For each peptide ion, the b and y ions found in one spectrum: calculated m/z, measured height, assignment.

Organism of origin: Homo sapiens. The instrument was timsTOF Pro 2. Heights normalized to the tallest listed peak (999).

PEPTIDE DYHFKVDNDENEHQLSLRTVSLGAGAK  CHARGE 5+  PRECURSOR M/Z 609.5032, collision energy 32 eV
(416.156,322) = b3
(453.211,497) = b7^2
(510.233,538) = b8^2
(516.314,237) = y6
(563.225,394) = b4
(580.343,412) = y12^2
(603.346,887) = y7
(636.885,999) = y13^2
(700.915,493) = y14^2
(753.810,475) = b12^2
(769.444,694) = y15^2
(890.987,229) = y17^2
(959.563,564) = y10
(1019.458,318) = b8
(1127.557,269) = y21^2

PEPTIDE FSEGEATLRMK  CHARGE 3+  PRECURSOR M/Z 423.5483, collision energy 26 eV
(434.254,358) = y3
(453.247,768) = y8^2
(517.769,999) = y9^2
(547.338,704) = y4
(561.285,629) = y10^2
(648.386,525) = y5
(719.423,370) = y6
(848.466,987) = y7
(905.487,629) = y8

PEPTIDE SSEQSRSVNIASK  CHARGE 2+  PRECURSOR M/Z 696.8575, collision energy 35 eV
(418.266,666) = y4
(675.306,712) = b6
(718.409,472) = y7
(762.338,194) = b7
(861.406,740) = b8
(961.543,999) = y9
(975.449,694) = b9
(1088.533,398) = b10
(1159.570,472) = b11
(1218.644,574) = y11
(1246.602,620) = b12

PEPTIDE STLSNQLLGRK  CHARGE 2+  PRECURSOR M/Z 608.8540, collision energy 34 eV
(302.171,472) = b3
(303.214,256) = y2
(360.235,658) = y3
(389.203,662) = b4
(473.319,402) = y4
(503.246,592) = b5
(586.404,999) = y5
(631.305,115) = b6
(714.462,432) = y6
(744.389,246) = b7
(828.505,457) = y7
(915.537,758) = y8
(1028.621,346) = y9
(1070.595,356) = b10

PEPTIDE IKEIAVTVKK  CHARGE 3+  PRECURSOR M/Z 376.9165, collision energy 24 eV
(275.208,715) = y2
(371.229,992) = b3
(374.276,700) = y3
(475.324,591) = y4
(508.329,999) = y9^2
(555.350,890) = b5
(574.392,700) = y5
(645.429,452) = y6
(758.513,649) = y7
(887.556,737) = y8